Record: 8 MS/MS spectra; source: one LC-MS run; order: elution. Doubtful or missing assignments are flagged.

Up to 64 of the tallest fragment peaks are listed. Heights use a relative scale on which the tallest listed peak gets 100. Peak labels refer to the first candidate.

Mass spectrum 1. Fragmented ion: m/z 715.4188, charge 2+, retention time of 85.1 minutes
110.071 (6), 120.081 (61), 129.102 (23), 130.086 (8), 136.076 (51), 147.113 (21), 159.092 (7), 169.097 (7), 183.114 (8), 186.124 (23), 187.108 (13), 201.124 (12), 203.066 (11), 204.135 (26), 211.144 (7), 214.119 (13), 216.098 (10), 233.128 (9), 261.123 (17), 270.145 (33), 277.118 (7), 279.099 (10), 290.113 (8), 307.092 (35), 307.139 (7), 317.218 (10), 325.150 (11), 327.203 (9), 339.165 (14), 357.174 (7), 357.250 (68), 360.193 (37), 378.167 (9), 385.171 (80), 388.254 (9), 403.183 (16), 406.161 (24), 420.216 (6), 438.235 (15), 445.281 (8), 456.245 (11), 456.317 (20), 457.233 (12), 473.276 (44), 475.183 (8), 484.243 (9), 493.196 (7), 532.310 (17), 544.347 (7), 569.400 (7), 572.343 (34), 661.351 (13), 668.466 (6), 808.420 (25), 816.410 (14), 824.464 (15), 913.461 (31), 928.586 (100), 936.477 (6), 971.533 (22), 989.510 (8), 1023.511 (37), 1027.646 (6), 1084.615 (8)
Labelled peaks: 147.113 (y1 +K), 357.250 (y3 +PL), 456.317 (y4 +V), 569.400 (y5 +I), 668.466 (y6 +V), 928.586 (y8 +PY), 1027.646 (y9 +V), 403.183 (b4), 129.102 (y1-H2O), 130.086 (y1-NH3), 270.145 (b3-H2O), 385.171 (b4-H2O), 484.243 (b5-H2O), 360.193 (int(VPY)), 473.276 (int(PYVI)), 572.343 (int(PYVIV)), 136.076 (imm. Y)
Potential peptides:
1. SSLS(fo)VPYVIVPLK - uncertain
2. S(fo)SLSVPYVIVPLK - outside chance
3. SS(fo)LSVPYVIVPLK - outside chance
4. (fo)-SSLSVPYVIVPLK - outside chance
Localization is not certain.
From protein: Complement C3 (C3, P01024); Taxon: Homo sapiens

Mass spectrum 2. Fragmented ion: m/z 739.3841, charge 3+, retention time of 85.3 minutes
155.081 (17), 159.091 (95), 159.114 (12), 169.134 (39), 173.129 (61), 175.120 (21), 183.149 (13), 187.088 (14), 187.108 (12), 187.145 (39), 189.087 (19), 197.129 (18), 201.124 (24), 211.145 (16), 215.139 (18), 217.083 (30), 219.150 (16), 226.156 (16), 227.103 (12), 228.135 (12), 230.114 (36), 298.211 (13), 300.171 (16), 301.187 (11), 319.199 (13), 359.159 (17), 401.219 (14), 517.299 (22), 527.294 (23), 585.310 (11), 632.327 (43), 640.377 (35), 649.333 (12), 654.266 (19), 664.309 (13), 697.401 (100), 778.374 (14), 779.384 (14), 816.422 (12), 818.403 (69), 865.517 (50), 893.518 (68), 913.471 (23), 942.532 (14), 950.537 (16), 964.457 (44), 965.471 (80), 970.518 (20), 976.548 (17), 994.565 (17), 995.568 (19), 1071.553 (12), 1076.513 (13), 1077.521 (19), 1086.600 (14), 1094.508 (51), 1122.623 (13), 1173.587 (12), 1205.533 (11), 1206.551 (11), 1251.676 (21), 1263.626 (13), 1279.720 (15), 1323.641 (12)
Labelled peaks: 517.299 (y4), 632.327 (y5 +D), 818.403 (y6 +W), 965.471 (y7 +F), 1094.508 (y8 +E), 527.294 (b4), 640.377 (b5 +L), 697.401 (b6 +G), 893.518 (b8 +PV), 994.565 (b9 +T), 1122.623 (b10 +Q), 1251.676 (b11 +E), 1076.513 (y8-H2O), 1205.533 (y9-NH3), 976.548 (b9-H2O), 155.081 (int(GP)), 169.134 (int(PV-CO)), 173.129 (int(VT-CO)), 197.129 (int(PV)), 201.124 (int(VT)), 228.135 (int(NL)), 230.114 (int(TQ)), 359.159 (int(TQE)), 159.091 (imm. W), 995.568 (b9+i)
Potential peptides:
1. LREQLGPVTQEFWDNLE(me)K - probable
Mods: methylation on E17; Molecular formula: C100H154N26O31; From protein: Apolipoprotein A-I (APOA1, P02647); Taxon: Homo sapiens

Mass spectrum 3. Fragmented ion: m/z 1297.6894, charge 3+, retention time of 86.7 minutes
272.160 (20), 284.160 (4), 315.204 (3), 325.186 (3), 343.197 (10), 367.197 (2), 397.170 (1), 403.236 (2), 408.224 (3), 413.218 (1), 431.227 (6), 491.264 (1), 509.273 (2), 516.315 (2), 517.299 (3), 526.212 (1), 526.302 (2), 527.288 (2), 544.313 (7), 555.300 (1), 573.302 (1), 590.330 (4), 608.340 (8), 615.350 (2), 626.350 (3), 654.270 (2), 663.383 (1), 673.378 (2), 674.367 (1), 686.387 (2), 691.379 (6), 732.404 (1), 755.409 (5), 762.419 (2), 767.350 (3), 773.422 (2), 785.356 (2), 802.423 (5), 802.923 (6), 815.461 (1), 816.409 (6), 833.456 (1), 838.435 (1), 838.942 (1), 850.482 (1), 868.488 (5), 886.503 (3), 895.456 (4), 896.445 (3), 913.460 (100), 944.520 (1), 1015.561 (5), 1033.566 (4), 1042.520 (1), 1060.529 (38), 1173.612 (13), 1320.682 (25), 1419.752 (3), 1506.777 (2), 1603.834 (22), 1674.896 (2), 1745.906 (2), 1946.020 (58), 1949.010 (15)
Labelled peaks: 1320.682 (y11), 1603.834 (y14 +GEP), 802.423 (y14(2+)), 1173.612 (y31(3+)), 1419.752 (b26(2+)), 1033.566 (y8-H2O), 673.378 (b12-H2O(2+)), 802.923 (y14(2+)+i)
Potential peptides:
1. ELKPIRC(cam)AQGLPAIFEYTVVGEPAPTVTWFKENK picked at isotope +2 - outside chance

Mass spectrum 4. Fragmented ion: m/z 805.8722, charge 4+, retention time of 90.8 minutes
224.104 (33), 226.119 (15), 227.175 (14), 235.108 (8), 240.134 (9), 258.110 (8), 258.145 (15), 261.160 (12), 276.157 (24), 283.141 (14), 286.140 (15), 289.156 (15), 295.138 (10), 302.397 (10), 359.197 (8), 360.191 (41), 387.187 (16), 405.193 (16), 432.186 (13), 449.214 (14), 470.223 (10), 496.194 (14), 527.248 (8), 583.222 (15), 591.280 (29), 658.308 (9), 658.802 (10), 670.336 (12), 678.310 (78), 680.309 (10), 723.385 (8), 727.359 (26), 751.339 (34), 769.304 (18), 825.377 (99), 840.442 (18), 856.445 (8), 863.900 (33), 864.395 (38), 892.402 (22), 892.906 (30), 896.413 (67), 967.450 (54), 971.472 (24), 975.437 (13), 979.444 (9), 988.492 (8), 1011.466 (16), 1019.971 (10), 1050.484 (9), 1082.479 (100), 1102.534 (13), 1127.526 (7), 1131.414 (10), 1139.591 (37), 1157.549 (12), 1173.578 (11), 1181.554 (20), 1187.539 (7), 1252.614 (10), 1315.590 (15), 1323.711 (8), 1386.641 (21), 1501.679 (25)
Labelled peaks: 276.157 (y2 +EK), 405.193 (y3 +E), 591.280 (y4 +W), 678.310 (y5 +S), 825.377 (y6 +F), 896.413 (y7 +A), 967.450 (y8 +A), 1082.479 (y9 +D), 1181.554 (y10 +V), 496.194 (b4), 583.222 (b5 +S), 769.304 (b6 +W), 979.444 (b8 +PI), 1050.484 (b9 +A), 1187.539 (b10 +H), 1315.590 (b11 +Q), 658.308 (b11(2+)), 1501.679 (b12 +W), 751.339 (b12(2+)), 863.900 (b14(2+) +PQ), 892.402 (b15(2+) +G), 1019.971 (b18(2+) +PSA), 680.309 (b18(3+)), 258.145 (y2-H2O), 387.187 (y3-H2O), 975.437 (b17-H2O(2+)), 1011.466 (b18-NH3(2+)), 226.119 (int(PQ)), 235.108 (int(FS)), 258.110 (int(DAA)), 283.141 (int(PQG)), 286.140 (int(AVD)), 470.223 (int(PSAVD)), 864.395 (b14(2+)+i), 892.906 (b15(2+)+i)
Potential peptides:
1. DGWHSWPIAHQWPQGPSAVDAAFSWEEK picked at isotope +1 - probable
Mods: none; Molecular formula: C150H199N39O42; From protein: Hemopexin (HPX, P02790); Taxon: Homo sapiens

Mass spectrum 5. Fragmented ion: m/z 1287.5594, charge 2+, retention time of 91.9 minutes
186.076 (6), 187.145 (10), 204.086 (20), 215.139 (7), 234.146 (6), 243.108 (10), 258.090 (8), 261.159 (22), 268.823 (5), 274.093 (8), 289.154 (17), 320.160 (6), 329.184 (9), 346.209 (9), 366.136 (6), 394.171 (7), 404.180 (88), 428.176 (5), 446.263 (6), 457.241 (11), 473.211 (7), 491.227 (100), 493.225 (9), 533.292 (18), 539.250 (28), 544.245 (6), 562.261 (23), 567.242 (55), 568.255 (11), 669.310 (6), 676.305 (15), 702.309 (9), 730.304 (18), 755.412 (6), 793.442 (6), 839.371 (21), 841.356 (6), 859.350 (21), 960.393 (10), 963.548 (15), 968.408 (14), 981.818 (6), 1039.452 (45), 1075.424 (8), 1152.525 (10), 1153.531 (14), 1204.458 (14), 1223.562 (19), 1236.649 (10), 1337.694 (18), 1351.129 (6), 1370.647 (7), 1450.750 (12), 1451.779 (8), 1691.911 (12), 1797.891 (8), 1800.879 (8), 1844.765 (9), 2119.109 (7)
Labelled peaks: 234.146 (y2 +SK), 394.171 (y3 +C(cam)), 491.227 (y4 +P), 562.261 (y5 +A), 676.305 (y6 +N), 839.371 (y7 +Y), 968.408 (y8 +E), 1039.452 (y9 +A), 1152.525 (y10 +I), 1223.562 (y11 +A), 1370.647 (y12 +F), 1844.765 (y16), 289.154 (b2 +(+26)-VY), 404.180 (b3 +D), 567.242 (b4 +Y), 730.304 (b5 +Y), 859.350 (b6 +E), 960.393 (b7 +T), 1075.424 (b8 +D), 1204.458 (b9 +E), 473.211 (y4-H2O), 544.245 (y5-H2O), 568.255 (y10-NH3(2+)), 261.159 (a2), 539.250 (a4), 702.309 (a5), 258.090 (int(PC(cam))), 1153.531 (y10+i)
Potential peptides:
1. (+26)-VYDYYETDEFAIAEYNAPC(cam)SK - probable
Mods: an acetaldehyde adduct on the N-terminus and carbamidomethylation on C19; From protein: Alpha-2-macroglobulin (A2M, P01023); Taxon: Homo sapiens

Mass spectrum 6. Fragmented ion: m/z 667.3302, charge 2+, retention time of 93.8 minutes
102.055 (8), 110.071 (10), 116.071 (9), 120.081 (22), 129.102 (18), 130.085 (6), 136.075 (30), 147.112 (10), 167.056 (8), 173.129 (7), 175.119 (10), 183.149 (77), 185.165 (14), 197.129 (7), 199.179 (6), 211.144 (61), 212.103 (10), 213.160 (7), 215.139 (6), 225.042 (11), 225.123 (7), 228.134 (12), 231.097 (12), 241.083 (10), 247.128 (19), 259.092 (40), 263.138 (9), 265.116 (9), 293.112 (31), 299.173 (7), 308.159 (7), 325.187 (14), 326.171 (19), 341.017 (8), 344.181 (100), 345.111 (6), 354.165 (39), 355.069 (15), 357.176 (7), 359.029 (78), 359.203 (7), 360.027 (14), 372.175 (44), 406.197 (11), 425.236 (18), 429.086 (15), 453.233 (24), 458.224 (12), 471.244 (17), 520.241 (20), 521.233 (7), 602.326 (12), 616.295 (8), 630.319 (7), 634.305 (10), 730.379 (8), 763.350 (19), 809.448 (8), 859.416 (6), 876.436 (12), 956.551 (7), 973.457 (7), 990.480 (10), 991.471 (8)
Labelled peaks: 247.128 (y2 +LD), 344.181 (y3 +P), 458.224 (y4 +N), 259.092 (b2 +EE), 372.175 (b3 +L), 471.244 (b4 +V), 634.305 (b5 +Y), 763.350 (b6 +E), 876.436 (b7 +L), 990.480 (b8 +N), 326.171 (y3-H2O), 241.083 (b2-H2O), 354.165 (b3-H2O), 453.233 (b4-H2O), 616.295 (b5-H2O), 973.457 (b8-NH3), 102.055 (a1), 231.097 (a2), 183.149 (int(PL-CO)), 185.165 (int(LV-CO)), 211.144 (int(PL)), 212.103 (int(NP)), 213.160 (int(LV)), 228.134 (int(LN)), 263.138 (int(VY)), 265.116 (int(YE-CO)), 293.112 (int(YE)), 325.187 (int(LNP)), 357.176 (int(ELN)), 406.197 (int(YEL)), 520.241 (int(YELN)), 136.075 (imm. Y)
Potential peptides:
1. EELVYELNPLD - secure
Mods: none; Molecular formula: C60H92N12O22

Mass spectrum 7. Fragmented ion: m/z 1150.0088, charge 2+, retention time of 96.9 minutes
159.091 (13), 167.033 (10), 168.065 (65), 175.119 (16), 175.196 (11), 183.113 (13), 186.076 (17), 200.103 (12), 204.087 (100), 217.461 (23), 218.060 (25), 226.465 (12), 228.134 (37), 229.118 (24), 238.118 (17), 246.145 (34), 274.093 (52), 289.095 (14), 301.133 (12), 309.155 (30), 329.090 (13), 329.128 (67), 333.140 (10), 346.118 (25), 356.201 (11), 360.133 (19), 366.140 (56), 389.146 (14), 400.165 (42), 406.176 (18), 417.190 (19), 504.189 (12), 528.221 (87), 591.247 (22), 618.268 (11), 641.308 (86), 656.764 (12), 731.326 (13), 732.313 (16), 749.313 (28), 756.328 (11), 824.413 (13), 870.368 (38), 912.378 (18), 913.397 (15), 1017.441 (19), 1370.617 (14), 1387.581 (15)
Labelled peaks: 246.145 (y2 +QV), 406.176 (y3 +C(cam)), 591.247 (y5 +QG), 749.313 (y7 +GT), 912.378 (y8 +Y), 329.128 (b3 +(+26)-AAC(cam)), 400.165 (b4 +A), 528.221 (b5 +Q), 641.308 (b6 +L), 870.368 (b8 +ND), 1017.441 (b9 +F), 228.134 (y2-H2O), 229.118 (y2-NH3), 389.146 (y3-NH3), 731.326 (y7-H2O), 1370.617 (b12-NH3), 301.133 (a3), 200.103 (int(AQ)), 218.060 (int(GC(cam))), 289.095 (int(C(cam)Q)), 346.118 (int(QGC(cam))), 360.133 (int(C(cam)AQ))
Potential peptides:
1. (+26)-AAC(cam)AQLNDFLQEYGTQGC(cam)QV - probable
Mods: an acetaldehyde adduct on the N-terminus, carbamidomethylation on C3 and carbamidomethylation on C18

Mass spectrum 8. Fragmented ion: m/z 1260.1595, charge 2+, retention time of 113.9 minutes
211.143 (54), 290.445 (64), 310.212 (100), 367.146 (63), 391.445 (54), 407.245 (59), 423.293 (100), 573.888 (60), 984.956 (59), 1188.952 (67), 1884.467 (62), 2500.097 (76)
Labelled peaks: 211.143 (b2 +IP), 310.212 (b3 +V), 423.293 (b4 +L)
Potential peptides:
1. IPVLEC(cam)AASWLQRTPVVYC(cam)VR picked at isotope +2 - uncertain

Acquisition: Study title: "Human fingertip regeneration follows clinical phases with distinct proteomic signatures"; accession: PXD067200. The biological source of the sample is Homo sapiens. The enzyme used for digestion was trypsin. Data were collected on Q Exactive HF.